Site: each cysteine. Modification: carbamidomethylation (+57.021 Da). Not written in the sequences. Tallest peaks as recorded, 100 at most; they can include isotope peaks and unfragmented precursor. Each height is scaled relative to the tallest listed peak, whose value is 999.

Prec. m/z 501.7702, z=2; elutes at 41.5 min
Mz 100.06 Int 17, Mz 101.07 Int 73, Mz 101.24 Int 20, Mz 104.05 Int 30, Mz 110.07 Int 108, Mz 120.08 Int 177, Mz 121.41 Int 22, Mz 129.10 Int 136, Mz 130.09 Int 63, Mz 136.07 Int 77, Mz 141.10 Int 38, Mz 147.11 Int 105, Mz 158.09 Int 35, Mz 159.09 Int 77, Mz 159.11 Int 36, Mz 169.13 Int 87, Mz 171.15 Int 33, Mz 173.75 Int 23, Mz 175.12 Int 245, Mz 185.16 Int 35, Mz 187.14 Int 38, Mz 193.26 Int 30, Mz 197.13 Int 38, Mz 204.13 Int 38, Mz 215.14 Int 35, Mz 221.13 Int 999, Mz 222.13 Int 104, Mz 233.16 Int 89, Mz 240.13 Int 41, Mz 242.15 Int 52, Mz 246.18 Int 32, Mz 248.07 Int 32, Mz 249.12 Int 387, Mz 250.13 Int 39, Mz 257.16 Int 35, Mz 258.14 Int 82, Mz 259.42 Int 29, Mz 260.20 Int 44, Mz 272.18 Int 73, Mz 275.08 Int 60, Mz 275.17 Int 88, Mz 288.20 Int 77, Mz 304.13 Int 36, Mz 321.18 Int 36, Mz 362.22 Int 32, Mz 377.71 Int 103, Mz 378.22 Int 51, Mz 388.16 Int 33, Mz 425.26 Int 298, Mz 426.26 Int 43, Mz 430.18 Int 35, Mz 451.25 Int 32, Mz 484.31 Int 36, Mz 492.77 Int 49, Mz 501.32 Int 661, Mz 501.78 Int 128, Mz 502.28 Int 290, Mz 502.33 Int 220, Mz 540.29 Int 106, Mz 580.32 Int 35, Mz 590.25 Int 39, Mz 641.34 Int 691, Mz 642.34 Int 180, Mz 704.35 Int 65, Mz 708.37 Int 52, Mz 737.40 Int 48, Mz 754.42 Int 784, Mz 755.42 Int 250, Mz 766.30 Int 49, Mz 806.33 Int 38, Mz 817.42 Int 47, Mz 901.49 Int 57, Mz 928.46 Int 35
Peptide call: TFITDHIR, confident, 99%
Modified residues: none
Calculated monoisotopic mass: 1001.5294 Da
Error: -3.6 ppm
Intensity explained: 59%
Cleavages seen: 7 of 7
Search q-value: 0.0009
Protein match: S-formylglutathione hydrolase (ESD, P10768)
Species: Homo sapiens
Precursor neutral mass: 1001.526 Da
Cleavage: one end was not made by the enzyme
Ion assignments: 175.12 [y1], 288.20 [y2], 425.26 [y3], 540.29 [y4], 641.34 [y5], 321.18 [y5²⁺], 754.42 [y6], 377.71 [y6²⁺], 901.49 [y7], 451.25 [y7²⁺], 249.12 [b2], 362.22 [b3], 158.09 [y1-NH3], 737.40 [y6-NH3], 221.13 [a2], 492.77 [precursor-H2O²⁺], 187.14 [int. IT-CO], 197.13 [int. IT-H2O], 215.14 [int. IT], 110.07 [imm H], 120.08 [imm F], 222.13 [a2 13C], 378.22 [y6²⁺ 13C], 426.26 [y3 13C], 642.34 [y5 13C], 755.42 [y6 13C]

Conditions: The material is from Homo sapiens. The sample: material: retinal pigment epithelium, organelle-enriched fraction; clinical group: early AMD (Minnesota Grading System stage 2). Protease: trypsin. Instrument for these spectra: Orbitrap Fusion Lumos.